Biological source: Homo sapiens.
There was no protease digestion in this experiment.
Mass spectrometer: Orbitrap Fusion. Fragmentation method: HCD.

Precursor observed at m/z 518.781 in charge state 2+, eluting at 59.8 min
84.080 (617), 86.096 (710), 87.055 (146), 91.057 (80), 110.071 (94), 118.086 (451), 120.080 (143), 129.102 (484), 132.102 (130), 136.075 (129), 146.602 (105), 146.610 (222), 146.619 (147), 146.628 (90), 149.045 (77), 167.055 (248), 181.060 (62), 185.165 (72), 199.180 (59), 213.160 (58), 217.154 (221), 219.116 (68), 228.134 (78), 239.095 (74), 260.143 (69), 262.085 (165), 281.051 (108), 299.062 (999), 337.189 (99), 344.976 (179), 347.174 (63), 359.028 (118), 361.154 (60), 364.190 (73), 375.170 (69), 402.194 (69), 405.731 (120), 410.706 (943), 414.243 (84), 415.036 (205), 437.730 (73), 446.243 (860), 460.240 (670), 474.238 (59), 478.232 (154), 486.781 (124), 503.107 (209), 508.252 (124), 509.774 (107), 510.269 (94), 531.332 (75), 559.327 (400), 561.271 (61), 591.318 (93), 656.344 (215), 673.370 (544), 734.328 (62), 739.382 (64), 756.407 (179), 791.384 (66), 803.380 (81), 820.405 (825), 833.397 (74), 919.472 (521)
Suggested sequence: KMSVLNM[+15.9949]VV
Probability correct: 0.99
Chemical formula: C44H81N11O13S2
Calculated mass: 1035.5457 Da
Cleavages seen: 7 of 8
From protein: Pre-rRNA-processing protein TSR1 homolog (TSR1, Q2NL82)
Position in protein: 590-598
Observed mass: 1035.547 Da
Ion assignments:
84.080 617 imm(K-NH3)
86.096 710 imm(L/I)
87.055 146 imm(N)
91.057 80 unknown
110.071 94 unknown
118.086 451 y1+
120.080 143 unknown
129.102 484 unknown
132.102 130 unknown
136.075 129 unknown
146.602 105 unknown
146.610 222 unknown
146.619 147 unknown
146.628 90 unknown
149.045 77 unknown
167.055 248 unknown
181.060 62 unknown
185.165 72 int(VL-CO)
199.180 59 unknown
213.160 58 int(VL)
217.154 221 y2+
219.116 68 unknown
228.134 78 int(LN)
239.095 74 unknown
260.143 69 b2+
262.085 165 int(NM[+15.9949])
281.051 108 unknown
299.062 999 unknown
337.189 99 b6++
344.976 179 unknown
347.174 63 b3+
359.028 118 unknown
361.154 60 int(NM[+15.9949]V)
364.190 73 y3+
375.170 69 int(LNM[+15.9949])
402.194 69 b7-NH3++
405.731 120 unknown
410.706 943 b7++
414.243 84 unknown
415.036 205 unknown
437.730 73 unknown
446.243 860 b4+
460.240 670 b8++
474.238 59 int(VLNM[+15.9949])
478.232 154 y4+
486.781 124 p-CH4SO++
503.107 209 unknown
508.252 124 unknown
509.774 107 p-H2O++
510.269 94 p-NH3++
531.332 75 a5+
559.327 400 b5+
561.271 61 unknown
591.318 93 y5+
656.344 215 b6-NH3+
673.370 544 b6+
734.328 62 unknown
739.382 64 unknown
756.407 179 b7-CH4SO+
791.384 66 unknown
803.380 81 b7-NH3+
820.405 825 b7+
833.397 74 unknown
919.472 521 b8+